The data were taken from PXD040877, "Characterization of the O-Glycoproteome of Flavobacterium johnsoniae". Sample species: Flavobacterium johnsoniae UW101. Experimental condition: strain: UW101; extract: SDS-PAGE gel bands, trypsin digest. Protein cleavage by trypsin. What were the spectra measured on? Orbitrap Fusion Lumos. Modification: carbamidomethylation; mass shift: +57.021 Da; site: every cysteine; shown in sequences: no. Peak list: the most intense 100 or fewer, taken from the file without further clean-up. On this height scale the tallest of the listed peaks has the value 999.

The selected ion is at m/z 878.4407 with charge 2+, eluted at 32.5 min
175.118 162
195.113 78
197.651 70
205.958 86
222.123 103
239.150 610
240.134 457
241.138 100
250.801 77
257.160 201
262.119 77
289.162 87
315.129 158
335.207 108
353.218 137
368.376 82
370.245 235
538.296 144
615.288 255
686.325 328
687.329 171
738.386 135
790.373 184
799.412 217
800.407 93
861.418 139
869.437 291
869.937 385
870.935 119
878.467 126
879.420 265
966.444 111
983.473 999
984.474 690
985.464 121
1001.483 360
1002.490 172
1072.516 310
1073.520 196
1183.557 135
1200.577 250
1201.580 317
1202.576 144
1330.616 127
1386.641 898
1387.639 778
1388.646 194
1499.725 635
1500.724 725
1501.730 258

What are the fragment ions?
y1 (175.118) | b2-H2O (239.150) | b2-NH3 (240.134) | b2-NH3 isotope (241.138) | b2 (257.160) | y2 (289.162) | internal GEQ (315.129) | b3-NH3 (353.218) | b3 (370.245) | b5-H2O (538.296) | y4 (615.288) | y5 (686.325) | y5 isotope (687.329) | y6 (799.412) | p-H2O^2 (869.437) | p-NH3^2 (869.937) | y7 (1001.483) | y7 isotope (1002.490) | y8 (1072.516) | y8 isotope (1073.520) | y9-NH3 (1183.557) | y9 (1200.577) | y9 isotope (1201.580) | y9 2nd isotope (1202.576) | y11 (1386.641) | y11 isotope (1387.639) | y11 2nd isotope (1388.646) | y12 (1499.725) | y12 isotope (1500.724) | y12 2nd isotope (1501.730)

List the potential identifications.
1) QKIGEQAW[+15.9949]IAYYNR	highly likely

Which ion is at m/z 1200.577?
Peak at m/z 1200.577, assigned y9: the last 9 residues (QAWIAYYNR), charge 1+.

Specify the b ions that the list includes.
b2 and b3.

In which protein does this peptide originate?
RagB/SusD domain protein (Fjoh_0404, A5FMX2), residues 407 to 420.

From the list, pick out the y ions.
y1, y2, y4, y5, y6, y7, y8, y9, y11 and y12.